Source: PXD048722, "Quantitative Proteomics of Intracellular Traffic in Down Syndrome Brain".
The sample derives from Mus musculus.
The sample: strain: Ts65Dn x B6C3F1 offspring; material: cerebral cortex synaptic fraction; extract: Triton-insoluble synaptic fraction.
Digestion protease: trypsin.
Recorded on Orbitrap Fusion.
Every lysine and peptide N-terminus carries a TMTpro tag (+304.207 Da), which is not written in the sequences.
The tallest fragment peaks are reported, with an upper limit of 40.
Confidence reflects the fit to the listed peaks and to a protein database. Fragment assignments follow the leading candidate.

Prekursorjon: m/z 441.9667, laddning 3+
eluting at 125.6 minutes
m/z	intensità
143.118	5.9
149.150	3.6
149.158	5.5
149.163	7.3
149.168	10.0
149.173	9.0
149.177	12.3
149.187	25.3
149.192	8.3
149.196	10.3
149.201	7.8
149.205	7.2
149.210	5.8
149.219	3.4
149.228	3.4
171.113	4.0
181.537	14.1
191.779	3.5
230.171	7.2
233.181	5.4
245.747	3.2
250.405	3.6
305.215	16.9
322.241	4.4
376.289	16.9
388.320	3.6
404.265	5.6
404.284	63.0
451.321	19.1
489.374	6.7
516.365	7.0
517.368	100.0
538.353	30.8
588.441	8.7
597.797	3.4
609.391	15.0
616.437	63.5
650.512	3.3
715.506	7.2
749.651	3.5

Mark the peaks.
m/z 451.32: y1
m/z 538.35: y2
m/z 609.39: y3
m/z 404.27: y5 2+
m/z 404.28: b1
m/z 517.37: b2
m/z 616.44: b3
m/z 715.51: b4
m/z 376.29: a1
m/z 489.37: a2
m/z 588.44: a3
m/z 143.12: internal VA-CO
m/z 171.11: internal VA
m/z 305.22: intact tag

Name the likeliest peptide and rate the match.
VLVVASK
Conf.: 95%

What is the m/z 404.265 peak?
Ion y5 2+ is the peak at m/z 404.265: the last 5 residues (VVASK), charge 2+.

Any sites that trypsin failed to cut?
None.